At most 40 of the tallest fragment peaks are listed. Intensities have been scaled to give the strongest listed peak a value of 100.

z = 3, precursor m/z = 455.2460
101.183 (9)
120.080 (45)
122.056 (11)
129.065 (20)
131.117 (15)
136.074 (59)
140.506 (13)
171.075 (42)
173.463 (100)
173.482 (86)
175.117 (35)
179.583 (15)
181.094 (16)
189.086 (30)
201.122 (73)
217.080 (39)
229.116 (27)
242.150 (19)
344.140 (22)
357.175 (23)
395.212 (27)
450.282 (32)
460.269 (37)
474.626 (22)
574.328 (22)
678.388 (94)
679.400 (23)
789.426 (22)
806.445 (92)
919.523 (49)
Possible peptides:
- TDDILQDIFKR [99%]
Elemental formula: C60H98N16O20 | Share of listed intensity explained: 62% | Cleavages seen: 6 of 10 | Observed mass: 1362.716 Da
Peak assignments: {"678.388": "y5", "806.445": "y6", "201.122": "DI-CO internal", "919.523": "y7", "120.080": "imm. F", "217.080": "b2", "460.269": "y7 2+", "175.117": "y1", "450.282": "y3", "189.086": "a2", "395.212": "y6-NH3 2+", "229.116": "DI internal", "357.175": "LQD internal", "789.426": "y6-NH3", "574.328": "y9 2+", "344.140": "DDI internal", "242.150": "LQ internal"}

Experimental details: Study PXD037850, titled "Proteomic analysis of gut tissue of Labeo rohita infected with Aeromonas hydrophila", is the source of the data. Source organism: Labeo rohita. enzyme=trypsin. How were the spectra acquired? On Orbitrap Fusion, using HCD.